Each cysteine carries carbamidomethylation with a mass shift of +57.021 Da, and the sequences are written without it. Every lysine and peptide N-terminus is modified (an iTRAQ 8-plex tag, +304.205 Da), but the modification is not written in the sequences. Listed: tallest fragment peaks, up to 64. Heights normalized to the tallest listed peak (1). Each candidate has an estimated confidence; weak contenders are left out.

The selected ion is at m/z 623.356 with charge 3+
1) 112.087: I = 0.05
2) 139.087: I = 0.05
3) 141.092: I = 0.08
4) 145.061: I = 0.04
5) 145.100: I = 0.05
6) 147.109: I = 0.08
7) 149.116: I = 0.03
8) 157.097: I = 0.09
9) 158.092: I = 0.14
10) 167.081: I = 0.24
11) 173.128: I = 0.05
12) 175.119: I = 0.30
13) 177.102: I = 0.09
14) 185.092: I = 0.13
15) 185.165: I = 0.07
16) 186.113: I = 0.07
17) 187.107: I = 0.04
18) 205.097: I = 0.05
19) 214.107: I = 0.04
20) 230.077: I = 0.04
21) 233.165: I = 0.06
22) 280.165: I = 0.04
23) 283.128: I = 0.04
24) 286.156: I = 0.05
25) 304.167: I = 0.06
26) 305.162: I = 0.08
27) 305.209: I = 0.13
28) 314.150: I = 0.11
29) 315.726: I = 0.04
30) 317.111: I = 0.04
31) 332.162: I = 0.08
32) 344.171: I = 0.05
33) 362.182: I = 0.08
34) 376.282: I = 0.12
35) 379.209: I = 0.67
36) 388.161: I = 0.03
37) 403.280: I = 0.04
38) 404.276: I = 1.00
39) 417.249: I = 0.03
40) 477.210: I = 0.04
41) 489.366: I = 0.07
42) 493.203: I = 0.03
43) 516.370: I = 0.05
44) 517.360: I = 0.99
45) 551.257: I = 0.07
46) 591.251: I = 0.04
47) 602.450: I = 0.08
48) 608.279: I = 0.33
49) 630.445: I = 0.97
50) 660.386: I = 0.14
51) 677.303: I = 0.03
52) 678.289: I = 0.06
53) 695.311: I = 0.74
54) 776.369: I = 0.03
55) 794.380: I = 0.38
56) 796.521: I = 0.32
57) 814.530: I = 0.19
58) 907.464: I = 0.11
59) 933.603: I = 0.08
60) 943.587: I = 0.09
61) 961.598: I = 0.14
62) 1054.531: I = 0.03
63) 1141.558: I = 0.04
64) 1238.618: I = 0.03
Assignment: VILPSFLVSGGDGFR [near certain, 99%]
Modifications: only the fixed ones | Theoretical neutral mass: 1867.0510 Da | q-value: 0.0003 | Precursor neutral mass: 1867.046 Da | Stretches of unproven order: G11-D12, G13-F14
Assignments:
- imm(R-NH3), 112.087
- internal-SG, 145.061
- internal-PS-CO, 157.097
- y(1)-NH3, 158.092
- internal-PS-H2O, 167.081
- y(1), 175.119
- internal-GF-CO, 177.102
- internal-PS, 185.092
- internal-VS, 187.107
- internal-GF, 205.097
- internal-GGD, 230.077
- y(2)-NH3, 305.162
- internal-PSF-H2O, 314.150
- internal-SGGD, 317.111
- internal-PSF, 332.162
- y(3)-NH3, 362.182
- a(1), 376.282
- y(3), 379.209
- b(1), 404.276
- y(4)-NH3, 477.210
- a(2), 489.366
- b(2), 517.360
- y(5), 551.257
- y(6)-NH3, 591.251
- a(3), 602.450
- y(6), 608.279
- b(3), 630.445
- y(7)-H2O, 677.303
- y(7)-NH3, 678.289
- y(7), 695.311
- y(8)-H2O, 776.369
- y(8), 794.380
- b(5)-H2O, 796.521
- b(5), 814.530
- y(9), 907.464
- a(6), 933.603
- b(6)-H2O, 943.587
- b(6), 961.598
- y(10), 1054.531
- y(11), 1141.558
- y(12), 1238.618

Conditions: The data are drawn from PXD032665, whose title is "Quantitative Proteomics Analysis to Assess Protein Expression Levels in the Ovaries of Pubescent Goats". Species: Capra hircus. Experimental condition: strain: Anhui white goat; material: ovary; itraq mix: prepubertal and pubertal ovaries. Proteolysis was carried out with trypsin. Data were collected on Q Exactive HF.